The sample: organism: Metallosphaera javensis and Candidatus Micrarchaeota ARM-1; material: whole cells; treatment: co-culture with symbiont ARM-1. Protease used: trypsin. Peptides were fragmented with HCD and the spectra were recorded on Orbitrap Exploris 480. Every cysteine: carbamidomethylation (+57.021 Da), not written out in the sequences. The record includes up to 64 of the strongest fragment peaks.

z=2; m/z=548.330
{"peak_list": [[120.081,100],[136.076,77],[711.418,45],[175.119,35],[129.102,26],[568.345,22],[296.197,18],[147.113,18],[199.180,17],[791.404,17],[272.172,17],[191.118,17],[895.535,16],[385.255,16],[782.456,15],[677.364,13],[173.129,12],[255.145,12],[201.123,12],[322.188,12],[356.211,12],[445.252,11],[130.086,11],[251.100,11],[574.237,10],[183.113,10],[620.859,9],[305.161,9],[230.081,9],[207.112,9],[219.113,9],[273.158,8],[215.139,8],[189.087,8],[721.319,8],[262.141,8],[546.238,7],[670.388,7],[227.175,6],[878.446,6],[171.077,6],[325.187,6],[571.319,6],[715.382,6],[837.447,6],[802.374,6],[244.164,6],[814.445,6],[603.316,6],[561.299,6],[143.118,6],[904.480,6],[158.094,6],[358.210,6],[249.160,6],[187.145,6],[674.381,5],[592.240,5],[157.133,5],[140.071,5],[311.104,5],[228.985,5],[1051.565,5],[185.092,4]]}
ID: VTLAPTQPIR
Confidence: 0.98
Modifications: none | Monoisotopic mass: 1094.6448 Da | Explained intensity: 18% | Backbone bonds with an ion: 5 of 9 | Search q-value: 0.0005 | Precursor neutral mass: 1094.645 Da | Order not shown by the fragments: V1-T2, P5-Q7, P8-I9
Peak identities: 158.094: y(1)-17; 173.129: a(2); 175.119: y(1); 183.113: b(2)-18; 201.123: b(2); 296.197: b(3)-18; 356.211: y(6)^2; 385.255: y(3); 782.456: y(7); 895.535: y(8)